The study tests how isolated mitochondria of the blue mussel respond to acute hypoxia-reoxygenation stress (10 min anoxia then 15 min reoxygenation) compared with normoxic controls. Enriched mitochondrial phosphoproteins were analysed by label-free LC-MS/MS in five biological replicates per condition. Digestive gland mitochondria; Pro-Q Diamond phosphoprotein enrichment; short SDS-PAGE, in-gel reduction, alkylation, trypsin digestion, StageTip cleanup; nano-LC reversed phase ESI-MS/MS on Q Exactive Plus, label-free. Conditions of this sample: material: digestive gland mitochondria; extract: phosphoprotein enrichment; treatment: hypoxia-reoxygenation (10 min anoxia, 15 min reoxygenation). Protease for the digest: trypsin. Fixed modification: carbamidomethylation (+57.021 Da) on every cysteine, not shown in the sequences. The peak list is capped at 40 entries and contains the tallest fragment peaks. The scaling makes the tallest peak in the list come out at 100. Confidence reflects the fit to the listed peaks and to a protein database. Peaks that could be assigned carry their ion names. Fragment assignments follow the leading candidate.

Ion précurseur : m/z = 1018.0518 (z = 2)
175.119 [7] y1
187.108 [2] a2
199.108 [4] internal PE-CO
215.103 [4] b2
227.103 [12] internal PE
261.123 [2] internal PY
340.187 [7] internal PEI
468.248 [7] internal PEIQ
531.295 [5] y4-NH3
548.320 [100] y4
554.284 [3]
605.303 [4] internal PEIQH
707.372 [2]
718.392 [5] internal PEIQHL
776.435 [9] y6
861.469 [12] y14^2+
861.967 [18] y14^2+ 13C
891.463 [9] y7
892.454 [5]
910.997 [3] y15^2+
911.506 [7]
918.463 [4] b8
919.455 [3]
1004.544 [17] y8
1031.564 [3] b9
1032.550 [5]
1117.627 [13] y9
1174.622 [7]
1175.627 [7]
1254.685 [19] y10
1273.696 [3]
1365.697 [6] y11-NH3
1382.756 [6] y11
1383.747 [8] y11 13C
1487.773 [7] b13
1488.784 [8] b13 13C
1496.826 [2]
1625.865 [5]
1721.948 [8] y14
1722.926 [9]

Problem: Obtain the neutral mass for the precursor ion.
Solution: Applying (m/z − 1.00728) × 2 yields 2034.089 Da.

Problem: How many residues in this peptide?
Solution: 17 amino acid residues.

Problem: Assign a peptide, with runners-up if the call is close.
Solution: VDVPEIQHLLDLDPYLR [almost certain, 99%]

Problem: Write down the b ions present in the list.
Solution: b2, b8, b9 and b13.